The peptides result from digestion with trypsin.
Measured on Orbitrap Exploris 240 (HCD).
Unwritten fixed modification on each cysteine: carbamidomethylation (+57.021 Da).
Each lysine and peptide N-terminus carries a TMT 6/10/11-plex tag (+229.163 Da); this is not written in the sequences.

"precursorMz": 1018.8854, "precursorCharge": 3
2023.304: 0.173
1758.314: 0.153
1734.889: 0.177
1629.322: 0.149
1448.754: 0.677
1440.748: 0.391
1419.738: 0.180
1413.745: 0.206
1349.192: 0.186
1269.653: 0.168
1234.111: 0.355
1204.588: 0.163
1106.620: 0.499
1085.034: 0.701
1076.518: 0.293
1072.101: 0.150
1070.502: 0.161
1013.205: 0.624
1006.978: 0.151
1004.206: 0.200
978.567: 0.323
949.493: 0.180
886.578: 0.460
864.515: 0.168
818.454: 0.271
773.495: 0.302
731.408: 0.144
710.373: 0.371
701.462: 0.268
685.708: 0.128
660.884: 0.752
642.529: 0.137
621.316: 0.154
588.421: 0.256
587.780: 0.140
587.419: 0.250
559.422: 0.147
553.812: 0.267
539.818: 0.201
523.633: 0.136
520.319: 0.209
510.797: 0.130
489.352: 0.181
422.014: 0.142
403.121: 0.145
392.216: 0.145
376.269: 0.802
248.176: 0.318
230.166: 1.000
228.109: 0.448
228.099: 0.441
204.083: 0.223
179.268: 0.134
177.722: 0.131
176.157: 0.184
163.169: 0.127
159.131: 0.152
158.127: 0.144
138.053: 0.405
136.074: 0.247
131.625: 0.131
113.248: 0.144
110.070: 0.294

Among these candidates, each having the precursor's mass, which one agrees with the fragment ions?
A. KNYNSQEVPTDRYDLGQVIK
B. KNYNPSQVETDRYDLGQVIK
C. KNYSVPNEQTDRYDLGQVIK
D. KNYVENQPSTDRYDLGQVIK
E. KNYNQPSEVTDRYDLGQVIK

E, i.e. KNYNQPSEVTDRYDLGQVIK. Matched b and y ions stand at 12 for A, 12 for B, 11 for C, 11 for D and 17 for E.

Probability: 0.99
Fragment matches:
230.166: whole tag
376.269: y1
660.884: y9²⁺
1085.034: b14²⁺
1013.205: parent-NH3³⁺
1106.620: b5
886.578: y6
710.373: b8²⁺
1234.111: b17²⁺
978.567: b4
773.495: y5
1076.518: b14-NH3²⁺
818.454: y12²⁺
701.462: b2
553.812: b5²⁺
588.421: y3
587.419: b1
136.074: imm. Y
489.352: y2
1419.738: b8
1734.889: b11
864.515: b3
559.422: a1